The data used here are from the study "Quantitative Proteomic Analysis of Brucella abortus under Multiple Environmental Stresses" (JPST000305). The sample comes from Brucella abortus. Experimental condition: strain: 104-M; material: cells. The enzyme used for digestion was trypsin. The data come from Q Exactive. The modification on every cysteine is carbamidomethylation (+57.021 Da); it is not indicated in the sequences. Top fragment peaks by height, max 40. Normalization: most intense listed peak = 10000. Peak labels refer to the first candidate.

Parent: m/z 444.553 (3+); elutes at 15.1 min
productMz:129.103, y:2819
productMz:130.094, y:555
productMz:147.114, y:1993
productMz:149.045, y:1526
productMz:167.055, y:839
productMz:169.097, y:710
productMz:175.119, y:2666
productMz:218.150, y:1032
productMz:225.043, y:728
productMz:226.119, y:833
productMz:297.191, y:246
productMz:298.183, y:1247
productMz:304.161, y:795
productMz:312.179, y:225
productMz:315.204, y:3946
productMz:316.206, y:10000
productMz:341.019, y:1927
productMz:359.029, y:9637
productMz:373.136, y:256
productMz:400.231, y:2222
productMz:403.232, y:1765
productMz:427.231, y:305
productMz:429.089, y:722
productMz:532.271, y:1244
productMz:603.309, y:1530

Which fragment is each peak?
mz,ion
175.12,y1
304.16,y2
403.23,y3
532.27,y4
603.31,y5

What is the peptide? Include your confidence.
VKENEEAEVER [0.99]